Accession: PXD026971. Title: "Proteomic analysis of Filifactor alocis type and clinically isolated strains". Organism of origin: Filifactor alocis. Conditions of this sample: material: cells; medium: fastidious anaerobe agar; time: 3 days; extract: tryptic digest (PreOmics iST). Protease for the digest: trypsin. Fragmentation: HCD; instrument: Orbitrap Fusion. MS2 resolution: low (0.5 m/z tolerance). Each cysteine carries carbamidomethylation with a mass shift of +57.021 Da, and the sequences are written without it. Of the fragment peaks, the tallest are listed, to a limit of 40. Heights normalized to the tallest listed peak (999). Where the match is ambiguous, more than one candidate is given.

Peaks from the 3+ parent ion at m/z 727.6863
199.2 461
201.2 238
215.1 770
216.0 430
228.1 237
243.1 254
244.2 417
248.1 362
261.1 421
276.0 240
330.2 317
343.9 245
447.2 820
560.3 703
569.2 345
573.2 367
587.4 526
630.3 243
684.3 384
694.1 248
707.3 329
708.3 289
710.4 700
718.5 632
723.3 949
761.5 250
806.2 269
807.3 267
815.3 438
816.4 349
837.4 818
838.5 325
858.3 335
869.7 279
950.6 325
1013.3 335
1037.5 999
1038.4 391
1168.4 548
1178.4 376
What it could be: {"EITNEIDPTMSINYLGENK": "99%"}
Modified residues: none
Formula: C93H149N23O35S
Mass error: +2.9 ppm
Explained intensity: 56%
Backbone bonds with an ion: 12 of 18
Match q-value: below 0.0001
Source protein: Multifunctional fusion protein (secD, E8RKA1)
Protein's organism: Filifactor alocis
Fragment annotation:
199.2 461 ?
201.2 238 ?
215.1 770 a2
216.0 430 ?
228.1 237 ?
243.1 254 b2
244.2 417 ?
248.1 362 ?
261.1 421 y2
276.0 240 ?
330.2 317 ?
343.9 245 b3
447.2 820 y4
560.3 703 y5
569.2 345 ?
573.2 367 b10++
587.4 526 b5
630.3 243 ?
684.3 384 y12++
694.1 248 ?
707.3 329 ?
708.3 289 ?
710.4 700 ?
718.5 632 ?
723.3 949 y6
761.5 250 ?
806.2 269 ?
807.3 267 ?
815.3 438 b7
816.4 349 ?
837.4 818 y7
838.5 325 y7 isotope
858.3 335 ?
869.7 279 ?
950.6 325 y8
1013.3 335 b9
1037.5 999 y9
1038.4 391 y9 isotope
1168.4 548 y10
1178.4 376 ?